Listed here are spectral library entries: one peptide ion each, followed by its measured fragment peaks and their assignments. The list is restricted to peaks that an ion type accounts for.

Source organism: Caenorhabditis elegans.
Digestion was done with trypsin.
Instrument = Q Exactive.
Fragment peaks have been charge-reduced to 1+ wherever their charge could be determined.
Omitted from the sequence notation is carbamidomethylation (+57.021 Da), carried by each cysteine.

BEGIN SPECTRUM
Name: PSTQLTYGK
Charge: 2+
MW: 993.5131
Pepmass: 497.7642
|mass|height|Annotation|
|:---|:---|:---|
|147.1127|62|y1|
|157.0970|46|a2|
|167.0811|10|b2-H2O|
|171.0761|2|internal-ST-H2O|
|185.0919|32|b2|
|186.1235|10|y2-H2O|
|187.1081|3|y2-NH3|
|189.0870|4|internal-ST|
|204.1343|43|y2|
|212.1028|3|internal-TQ-H2O|
|215.1380|2|internal-LT|
|230.1135|13|internal-TQ|
|242.1503|2|internal-QL|
|268.1280|15|b3-H2O|
|286.1398|3|b3|
|317.1452|3|internal-STQ|
|325.1865|2|internal-TQL-H2O|
|343.1989|4|internal-TQL|
|367.1978|44|y3|
|396.7158|2|y7-H2O^2|
|414.1972|14|b4|
|468.2447|39|y4|
|581.3285|32|y5|
|692.3597|9|y6-NH3|
|709.3889|12|y6|
|810.4349|49|y7|
|897.4672|100|y8|
END SPECTRUM
Posterior probability: 99%